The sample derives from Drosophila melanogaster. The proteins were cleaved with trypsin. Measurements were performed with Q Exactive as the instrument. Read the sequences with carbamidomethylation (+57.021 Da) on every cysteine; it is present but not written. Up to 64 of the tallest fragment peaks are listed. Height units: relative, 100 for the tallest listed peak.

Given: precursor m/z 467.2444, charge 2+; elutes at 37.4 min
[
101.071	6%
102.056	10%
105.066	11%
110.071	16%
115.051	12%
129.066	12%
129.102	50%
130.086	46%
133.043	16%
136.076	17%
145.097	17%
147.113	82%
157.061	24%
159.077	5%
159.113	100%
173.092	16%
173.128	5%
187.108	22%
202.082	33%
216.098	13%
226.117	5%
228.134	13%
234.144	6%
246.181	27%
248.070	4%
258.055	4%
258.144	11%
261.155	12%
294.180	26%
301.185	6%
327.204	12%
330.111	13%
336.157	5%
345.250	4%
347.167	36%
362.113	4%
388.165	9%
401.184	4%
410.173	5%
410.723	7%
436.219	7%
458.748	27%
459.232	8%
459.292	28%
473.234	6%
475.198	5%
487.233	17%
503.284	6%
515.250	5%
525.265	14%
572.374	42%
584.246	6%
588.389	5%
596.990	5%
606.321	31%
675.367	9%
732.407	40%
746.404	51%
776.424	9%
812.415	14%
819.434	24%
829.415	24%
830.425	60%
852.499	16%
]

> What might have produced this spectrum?
NSCLNVVK, 99%

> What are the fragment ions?
- 147.11: y1
- 246.18: y2
- 345.25: y3
- 459.29: y4
- 572.37: y5
- 732.41: y6
- 819.43: y7
- 202.08: b2
- 362.11: b3
- 475.20: b4
- 129.10: y1-H2O
- 130.09: y1-NH3
- 327.20: internal LNV
- 388.17: internal CLN
- 487.23: internal CLNV
- 133.04: immonium C(cam)

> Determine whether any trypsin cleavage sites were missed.
Missed sites: 0.